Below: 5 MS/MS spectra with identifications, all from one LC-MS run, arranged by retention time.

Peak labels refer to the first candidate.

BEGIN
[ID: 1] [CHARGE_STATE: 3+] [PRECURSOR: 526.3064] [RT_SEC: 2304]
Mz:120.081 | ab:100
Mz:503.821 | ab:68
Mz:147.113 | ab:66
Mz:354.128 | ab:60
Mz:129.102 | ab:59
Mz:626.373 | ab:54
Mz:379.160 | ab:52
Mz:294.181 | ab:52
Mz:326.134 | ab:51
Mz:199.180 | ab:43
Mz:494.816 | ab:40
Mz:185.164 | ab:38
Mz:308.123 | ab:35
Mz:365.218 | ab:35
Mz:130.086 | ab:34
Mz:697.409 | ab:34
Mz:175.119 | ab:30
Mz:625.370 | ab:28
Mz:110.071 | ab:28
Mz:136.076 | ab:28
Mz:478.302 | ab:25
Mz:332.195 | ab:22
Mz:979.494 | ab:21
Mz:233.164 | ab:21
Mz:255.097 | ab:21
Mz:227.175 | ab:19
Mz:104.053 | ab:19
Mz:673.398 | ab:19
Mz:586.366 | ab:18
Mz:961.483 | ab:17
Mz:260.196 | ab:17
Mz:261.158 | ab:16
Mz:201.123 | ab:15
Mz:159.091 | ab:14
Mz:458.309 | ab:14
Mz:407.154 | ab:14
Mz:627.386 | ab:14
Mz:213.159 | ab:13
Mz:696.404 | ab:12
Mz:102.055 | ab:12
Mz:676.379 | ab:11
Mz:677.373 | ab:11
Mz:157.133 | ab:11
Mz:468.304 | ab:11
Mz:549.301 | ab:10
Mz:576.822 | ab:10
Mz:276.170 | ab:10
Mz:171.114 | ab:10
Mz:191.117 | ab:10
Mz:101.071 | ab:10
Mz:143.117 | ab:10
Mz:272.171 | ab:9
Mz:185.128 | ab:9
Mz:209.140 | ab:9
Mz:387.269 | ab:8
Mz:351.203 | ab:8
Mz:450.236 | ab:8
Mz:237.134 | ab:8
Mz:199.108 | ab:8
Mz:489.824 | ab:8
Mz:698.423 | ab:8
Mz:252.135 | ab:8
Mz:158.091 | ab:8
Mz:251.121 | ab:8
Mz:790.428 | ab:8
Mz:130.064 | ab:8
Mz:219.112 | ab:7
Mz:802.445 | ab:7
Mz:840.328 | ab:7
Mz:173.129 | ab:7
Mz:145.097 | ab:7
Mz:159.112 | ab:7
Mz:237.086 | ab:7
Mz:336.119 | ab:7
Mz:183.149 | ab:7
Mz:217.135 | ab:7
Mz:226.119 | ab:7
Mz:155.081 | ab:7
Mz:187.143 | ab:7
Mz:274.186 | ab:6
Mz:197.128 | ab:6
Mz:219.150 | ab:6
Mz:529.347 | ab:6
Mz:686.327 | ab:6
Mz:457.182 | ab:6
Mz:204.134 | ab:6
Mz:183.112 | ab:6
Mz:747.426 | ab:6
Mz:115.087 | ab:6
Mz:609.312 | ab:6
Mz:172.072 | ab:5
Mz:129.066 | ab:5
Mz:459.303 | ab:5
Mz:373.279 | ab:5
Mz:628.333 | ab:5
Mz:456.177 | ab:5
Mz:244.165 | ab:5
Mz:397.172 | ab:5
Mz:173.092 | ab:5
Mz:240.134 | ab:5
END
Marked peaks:
  175.119 y1
  274.186 y2
  387.269 y3
  458.309 y4
  529.347 y5
  586.366 y6
  673.398 y7
  802.445 y8
  576.822 y12²⁺
  227.175 b2
  158.091 y1-NH3
  199.180 a2
  102.055 E immonium
Possible sequences:
1) ILPTPPGVESGAALVR (prob. 0.90)
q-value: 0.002
Order not fixed by the main ion series: P3-T4, P5-V8

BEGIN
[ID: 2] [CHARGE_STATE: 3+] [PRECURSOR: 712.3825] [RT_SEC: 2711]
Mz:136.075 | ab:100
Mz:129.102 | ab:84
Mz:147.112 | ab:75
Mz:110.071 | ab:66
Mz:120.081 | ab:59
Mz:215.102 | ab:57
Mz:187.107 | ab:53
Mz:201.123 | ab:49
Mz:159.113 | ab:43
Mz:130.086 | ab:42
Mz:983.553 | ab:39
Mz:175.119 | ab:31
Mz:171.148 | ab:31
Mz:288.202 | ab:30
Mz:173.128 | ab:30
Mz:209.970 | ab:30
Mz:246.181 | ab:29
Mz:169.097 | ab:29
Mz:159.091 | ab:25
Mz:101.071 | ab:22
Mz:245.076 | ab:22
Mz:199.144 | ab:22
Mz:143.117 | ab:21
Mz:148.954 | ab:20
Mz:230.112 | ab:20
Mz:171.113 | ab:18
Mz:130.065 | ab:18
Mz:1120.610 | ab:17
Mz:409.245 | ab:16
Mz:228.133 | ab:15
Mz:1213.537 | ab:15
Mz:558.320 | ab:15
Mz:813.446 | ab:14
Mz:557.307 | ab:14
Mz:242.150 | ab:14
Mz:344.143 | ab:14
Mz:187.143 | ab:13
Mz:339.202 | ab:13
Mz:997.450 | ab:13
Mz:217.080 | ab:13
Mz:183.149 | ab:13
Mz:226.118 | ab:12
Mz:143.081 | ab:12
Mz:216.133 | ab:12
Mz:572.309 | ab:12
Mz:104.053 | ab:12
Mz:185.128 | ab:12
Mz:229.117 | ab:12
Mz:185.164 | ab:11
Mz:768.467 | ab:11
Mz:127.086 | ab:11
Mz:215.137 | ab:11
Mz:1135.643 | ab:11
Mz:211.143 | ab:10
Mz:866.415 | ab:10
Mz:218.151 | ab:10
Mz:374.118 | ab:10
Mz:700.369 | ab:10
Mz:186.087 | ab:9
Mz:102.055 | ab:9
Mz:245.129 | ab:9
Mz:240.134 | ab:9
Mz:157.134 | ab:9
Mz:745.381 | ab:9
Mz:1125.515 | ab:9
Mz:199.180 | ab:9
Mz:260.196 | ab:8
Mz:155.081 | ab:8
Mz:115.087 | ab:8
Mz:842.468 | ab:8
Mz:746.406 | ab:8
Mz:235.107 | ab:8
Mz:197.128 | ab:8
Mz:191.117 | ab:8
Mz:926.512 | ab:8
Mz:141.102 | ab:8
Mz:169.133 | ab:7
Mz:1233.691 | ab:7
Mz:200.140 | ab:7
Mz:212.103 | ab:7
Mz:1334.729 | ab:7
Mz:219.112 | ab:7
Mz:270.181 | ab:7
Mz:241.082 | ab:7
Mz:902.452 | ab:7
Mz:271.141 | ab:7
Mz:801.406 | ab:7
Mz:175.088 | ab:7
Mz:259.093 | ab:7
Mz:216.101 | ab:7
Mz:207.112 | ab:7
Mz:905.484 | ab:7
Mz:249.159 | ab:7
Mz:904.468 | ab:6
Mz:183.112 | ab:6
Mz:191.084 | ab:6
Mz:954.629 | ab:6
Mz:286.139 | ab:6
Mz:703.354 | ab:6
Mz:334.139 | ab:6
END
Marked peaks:
  147.112 y1
  246.181 y2
  409.245 y3
  572.309 y4
  700.369 y5
  813.446 y6
  983.553 y8
  1120.610 y9
  1233.691 y10
  1334.729 y11
  215.102 b2
  344.143 b3
  801.406 b7
  902.452 b8
  129.102 y1-H2O
  130.086 y1-NH3
  187.107 a2
  374.118 int DEE
  101.071 Q immonium
  102.055 E immonium
  110.071 H immonium
  136.075 Y immonium
Possible sequences:
1) VDEESKLTLHGLLQYYVK (prob. 0.99)
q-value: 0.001
Order not fixed by the main ion series: V1-D2, E4-L7, G11-L12

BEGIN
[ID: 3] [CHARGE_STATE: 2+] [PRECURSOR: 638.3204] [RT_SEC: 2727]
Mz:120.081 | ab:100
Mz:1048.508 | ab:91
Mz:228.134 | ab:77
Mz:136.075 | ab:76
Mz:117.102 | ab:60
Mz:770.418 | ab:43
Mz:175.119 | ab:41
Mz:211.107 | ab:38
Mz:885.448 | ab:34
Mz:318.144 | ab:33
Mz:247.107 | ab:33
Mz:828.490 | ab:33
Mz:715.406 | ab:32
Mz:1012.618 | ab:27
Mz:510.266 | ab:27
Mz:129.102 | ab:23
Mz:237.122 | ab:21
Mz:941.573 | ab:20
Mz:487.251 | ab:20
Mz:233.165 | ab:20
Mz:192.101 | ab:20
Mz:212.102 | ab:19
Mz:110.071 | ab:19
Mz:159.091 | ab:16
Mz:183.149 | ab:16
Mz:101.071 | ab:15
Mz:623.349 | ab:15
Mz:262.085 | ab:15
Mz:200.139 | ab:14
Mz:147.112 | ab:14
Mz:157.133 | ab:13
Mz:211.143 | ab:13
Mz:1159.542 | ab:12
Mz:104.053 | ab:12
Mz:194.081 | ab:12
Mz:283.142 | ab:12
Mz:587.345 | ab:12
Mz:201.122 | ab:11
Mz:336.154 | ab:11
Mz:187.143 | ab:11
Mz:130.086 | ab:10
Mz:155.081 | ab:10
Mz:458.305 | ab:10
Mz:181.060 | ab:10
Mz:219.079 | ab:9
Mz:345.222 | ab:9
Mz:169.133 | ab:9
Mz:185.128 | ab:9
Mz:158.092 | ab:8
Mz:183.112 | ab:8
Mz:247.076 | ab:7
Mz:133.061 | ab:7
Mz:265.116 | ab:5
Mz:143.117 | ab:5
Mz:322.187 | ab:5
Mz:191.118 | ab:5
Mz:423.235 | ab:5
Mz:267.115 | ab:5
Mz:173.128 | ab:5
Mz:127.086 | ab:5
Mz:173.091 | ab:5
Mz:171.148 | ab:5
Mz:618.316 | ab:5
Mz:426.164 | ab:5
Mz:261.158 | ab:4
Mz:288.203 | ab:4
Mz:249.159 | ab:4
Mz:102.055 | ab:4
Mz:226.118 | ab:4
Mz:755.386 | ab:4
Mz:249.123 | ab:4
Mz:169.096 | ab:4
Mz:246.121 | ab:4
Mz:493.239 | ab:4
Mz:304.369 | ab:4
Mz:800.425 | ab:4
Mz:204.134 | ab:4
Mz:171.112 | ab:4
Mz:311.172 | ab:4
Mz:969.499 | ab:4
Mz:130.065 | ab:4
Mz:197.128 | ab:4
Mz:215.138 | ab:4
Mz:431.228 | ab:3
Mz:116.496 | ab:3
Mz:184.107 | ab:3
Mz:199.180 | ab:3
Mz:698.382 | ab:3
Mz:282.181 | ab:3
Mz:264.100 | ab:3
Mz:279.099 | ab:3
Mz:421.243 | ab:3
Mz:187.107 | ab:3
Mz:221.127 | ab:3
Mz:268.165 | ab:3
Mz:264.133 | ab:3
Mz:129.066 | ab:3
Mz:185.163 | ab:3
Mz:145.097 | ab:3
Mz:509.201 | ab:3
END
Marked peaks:
  175.119 y1
  322.187 y2
  423.235 y3
  510.266 y4
  623.349 y5
  770.418 y6
  885.448 y7
  1048.508 y8
  228.134 b2
  158.092 y1-NH3
  493.239 y4-NH3
  1159.542 y9-NH3
  211.107 b2-NH3
  200.139 a2
  173.128 int LS-CO
  183.112 int LS-H2O
  201.122 int LS
  221.127 int TF-CO
  233.165 int FL-CO
  249.123 int TF
  261.158 int FL
  279.099 int YD
  318.144 int STF-H2O
  336.154 int STF
  426.164 int YDF
  101.071 Q immonium
  120.081 F immonium
  136.075 Y immonium
Possible sequences:
1) VQYDFLSTFR (prob. 0.99)
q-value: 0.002
Order not fixed by the main ion series: V1-Q2

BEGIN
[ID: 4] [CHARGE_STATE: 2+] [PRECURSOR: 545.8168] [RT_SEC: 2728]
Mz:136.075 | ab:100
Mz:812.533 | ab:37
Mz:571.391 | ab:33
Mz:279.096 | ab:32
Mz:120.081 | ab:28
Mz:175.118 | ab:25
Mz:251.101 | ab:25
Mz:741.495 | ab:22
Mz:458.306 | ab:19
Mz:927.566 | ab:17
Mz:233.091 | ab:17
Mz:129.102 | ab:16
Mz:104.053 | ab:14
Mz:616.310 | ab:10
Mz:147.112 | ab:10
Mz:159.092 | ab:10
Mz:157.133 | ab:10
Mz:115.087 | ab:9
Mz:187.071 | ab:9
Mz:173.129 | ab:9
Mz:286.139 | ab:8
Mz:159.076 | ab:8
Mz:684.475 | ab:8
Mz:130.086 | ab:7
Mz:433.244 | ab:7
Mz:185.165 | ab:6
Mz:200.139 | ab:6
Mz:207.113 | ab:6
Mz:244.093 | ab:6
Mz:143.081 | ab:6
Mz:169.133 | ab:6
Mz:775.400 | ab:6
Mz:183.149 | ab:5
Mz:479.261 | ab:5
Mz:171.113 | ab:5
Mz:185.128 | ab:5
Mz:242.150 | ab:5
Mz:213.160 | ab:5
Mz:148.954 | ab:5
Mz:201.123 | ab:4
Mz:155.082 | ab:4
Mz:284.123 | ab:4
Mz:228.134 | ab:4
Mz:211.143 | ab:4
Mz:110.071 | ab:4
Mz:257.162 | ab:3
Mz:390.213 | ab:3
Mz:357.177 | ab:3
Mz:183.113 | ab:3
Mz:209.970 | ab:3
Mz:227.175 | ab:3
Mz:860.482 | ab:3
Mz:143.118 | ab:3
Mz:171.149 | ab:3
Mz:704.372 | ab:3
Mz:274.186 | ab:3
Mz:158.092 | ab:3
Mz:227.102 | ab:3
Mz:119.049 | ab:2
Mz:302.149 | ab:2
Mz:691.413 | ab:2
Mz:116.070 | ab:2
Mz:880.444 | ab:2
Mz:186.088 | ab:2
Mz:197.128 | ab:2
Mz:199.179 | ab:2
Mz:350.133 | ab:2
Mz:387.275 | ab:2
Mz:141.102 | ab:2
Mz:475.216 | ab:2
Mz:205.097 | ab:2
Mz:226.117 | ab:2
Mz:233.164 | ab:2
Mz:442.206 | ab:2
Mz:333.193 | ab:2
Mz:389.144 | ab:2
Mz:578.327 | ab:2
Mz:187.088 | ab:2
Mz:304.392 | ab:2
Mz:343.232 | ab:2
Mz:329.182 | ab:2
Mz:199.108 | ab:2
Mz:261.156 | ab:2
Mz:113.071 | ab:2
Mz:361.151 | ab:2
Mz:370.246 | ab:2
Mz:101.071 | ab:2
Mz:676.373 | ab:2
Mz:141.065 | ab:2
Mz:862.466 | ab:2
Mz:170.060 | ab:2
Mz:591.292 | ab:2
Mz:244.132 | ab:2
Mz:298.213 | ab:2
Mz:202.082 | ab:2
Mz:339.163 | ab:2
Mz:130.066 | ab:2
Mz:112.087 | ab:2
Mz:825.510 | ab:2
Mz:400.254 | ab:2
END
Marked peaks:
  175.118 y1
  274.186 y2
  458.306 y4
  571.391 y5
  684.475 y6
  741.495 y7
  812.533 y8
  927.566 y9
  279.096 b2
  350.133 b3
  158.092 y1-NH3
  257.162 y2-NH3
  370.246 y3-NH3
  389.144 b4-H2O
  251.101 a2
  143.118 int GL-CO
  157.133 int LA-CO
  159.076 int DA-CO
  171.113 int GL
  185.128 int LA
  185.165 int LV-CO
  187.071 int DA
  199.179 int LL-CO
  213.160 int LV
  227.175 int LL
  242.150 int AGL
  244.093 int DAG
  298.213 int LLA
  357.177 int DAGL
  112.087 R-NH3 immonium
  136.075 Y immonium
Possible sequences:
1) YDAGLLALVR (prob. 0.99)
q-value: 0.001
Order not fixed by the main ion series: A7-L8

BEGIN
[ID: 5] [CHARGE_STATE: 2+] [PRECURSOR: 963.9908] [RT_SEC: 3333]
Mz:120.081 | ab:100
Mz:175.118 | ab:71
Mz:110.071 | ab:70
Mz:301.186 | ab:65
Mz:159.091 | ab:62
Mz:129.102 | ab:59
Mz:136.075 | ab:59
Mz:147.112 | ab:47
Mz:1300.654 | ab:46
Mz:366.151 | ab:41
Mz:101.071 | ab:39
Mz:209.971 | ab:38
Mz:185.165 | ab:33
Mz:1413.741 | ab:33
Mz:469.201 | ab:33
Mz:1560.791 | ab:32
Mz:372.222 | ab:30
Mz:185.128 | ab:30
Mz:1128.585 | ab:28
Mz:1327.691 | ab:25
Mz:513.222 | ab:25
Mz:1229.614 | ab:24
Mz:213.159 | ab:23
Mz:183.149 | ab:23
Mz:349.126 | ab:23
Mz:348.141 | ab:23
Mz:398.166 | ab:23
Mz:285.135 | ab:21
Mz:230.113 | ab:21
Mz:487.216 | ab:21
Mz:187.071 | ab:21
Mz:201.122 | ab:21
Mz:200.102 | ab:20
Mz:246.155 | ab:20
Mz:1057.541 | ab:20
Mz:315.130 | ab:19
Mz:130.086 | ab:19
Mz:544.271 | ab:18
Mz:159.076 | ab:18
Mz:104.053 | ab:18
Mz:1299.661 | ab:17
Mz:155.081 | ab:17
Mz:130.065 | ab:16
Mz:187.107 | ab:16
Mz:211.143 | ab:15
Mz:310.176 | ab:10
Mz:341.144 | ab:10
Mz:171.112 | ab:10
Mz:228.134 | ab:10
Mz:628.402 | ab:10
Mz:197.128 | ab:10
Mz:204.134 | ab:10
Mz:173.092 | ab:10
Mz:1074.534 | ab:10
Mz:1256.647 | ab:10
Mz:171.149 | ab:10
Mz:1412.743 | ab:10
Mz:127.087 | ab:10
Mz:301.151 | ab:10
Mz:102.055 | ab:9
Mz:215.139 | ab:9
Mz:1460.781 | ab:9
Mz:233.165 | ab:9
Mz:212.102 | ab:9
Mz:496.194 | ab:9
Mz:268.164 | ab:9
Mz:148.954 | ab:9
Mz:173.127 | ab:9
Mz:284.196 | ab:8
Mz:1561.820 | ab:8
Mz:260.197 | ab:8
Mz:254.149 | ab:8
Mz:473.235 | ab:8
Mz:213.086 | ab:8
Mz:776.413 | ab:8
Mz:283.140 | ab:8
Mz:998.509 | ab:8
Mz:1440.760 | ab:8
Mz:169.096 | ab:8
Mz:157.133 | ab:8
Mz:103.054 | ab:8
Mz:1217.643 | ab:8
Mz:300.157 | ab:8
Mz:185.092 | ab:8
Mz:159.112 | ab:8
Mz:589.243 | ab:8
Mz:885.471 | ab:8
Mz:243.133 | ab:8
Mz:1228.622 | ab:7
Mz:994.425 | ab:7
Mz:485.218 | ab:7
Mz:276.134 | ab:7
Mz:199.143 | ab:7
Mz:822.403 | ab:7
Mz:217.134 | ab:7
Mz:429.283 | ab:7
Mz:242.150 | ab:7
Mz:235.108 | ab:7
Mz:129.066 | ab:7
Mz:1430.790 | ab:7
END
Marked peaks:
  147.112 y1
  310.176 y2
  473.235 y3
  544.271 y4
  885.471 y7
  1057.541 y9
  1128.585 y10
  1256.647 y11
  1327.691 y12
  1440.760 y13
  187.071 b2
  315.130 b3
  487.216 b5
  129.102 y1-H2O
  130.086 y1-NH3
  398.166 b4-H2O
  469.201 b5-H2O
  159.076 a2
  283.140 int AQT-H2O
  284.196 int AVL
  301.151 int AQT
  101.071 Q immonium
  102.055 E immonium
  136.075 Y immonium
Possible sequences:
1) DAQTAIAQATAVLEAYYK (prob. 0.99)
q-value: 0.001
Order not fixed by the main ion series: D1-A2, T4-A5, T10-A11, V12-E14

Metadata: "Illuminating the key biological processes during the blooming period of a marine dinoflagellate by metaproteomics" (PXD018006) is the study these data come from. In terms of species, the sample is from Prorocentrum donghaiense. Sample conditions: material: cells (field phytoplankton); setting: coastal sea, dinoflagellate bloom area; extract: tryptic peptides, high-pH reversed-phase fraction. Protease: trypsin. The mass spectrometer used was Q Exactive HF, with HCD as the fragmentation method.